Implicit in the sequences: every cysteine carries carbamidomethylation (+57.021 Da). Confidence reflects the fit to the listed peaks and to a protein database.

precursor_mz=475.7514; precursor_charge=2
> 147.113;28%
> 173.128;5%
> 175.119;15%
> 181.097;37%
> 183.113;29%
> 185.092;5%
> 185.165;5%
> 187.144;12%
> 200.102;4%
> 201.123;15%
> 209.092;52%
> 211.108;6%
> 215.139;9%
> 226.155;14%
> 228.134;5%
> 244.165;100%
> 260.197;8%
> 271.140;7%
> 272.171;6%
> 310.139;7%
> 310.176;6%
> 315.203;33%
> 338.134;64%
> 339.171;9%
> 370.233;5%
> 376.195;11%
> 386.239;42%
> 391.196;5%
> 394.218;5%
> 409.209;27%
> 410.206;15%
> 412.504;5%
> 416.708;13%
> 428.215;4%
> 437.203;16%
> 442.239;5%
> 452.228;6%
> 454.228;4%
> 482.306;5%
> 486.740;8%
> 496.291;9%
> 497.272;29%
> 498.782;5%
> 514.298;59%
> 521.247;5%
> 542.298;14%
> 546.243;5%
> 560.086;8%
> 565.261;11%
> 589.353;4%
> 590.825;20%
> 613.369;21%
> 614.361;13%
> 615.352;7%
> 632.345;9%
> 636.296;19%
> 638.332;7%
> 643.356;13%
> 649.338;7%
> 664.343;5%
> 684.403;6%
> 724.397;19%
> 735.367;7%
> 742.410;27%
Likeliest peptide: (pyro)-QPEVQAAPK
ID confidence: very high, 99%
Molecular formula: C42H67N11O14
Precursor error: +1.4 ppm
Matched intensity: 64%
Source protein: Coiled-coil domain-containing protein 137 (CCDC137, Q6PK04)
Species: Homo sapiens
Neutral mass: 949.488 Da
Assigned peaks:
  147.113 y1
  181.097 a2
  200.102 internal QA
  209.092 b2
  226.155 y2-H2O
  228.134 internal VQ
  244.165 y2
  271.140 internal QAA
  310.139 a3
  315.203 y3
  338.134 b3
  386.239 y4
  409.209 a4
  428.215 internal EVQA
  437.203 b4
  454.228 internal PEVQ
  497.272 y5-NH3
  514.298 y5
  565.261 b5
  613.369 y6
  636.296 b6
  724.397 y7-H2O
  742.410 y7

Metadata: The sample derives from Homo sapiens. Recorded for this sample: strain: NB4; material: cells; medium: RPMI-1640; method: label-free nanoLC-MS/MS, Q Exactive, Top10 HCD. The protein sample was treated with trypsin for digestion. Fragmentation method: HCD.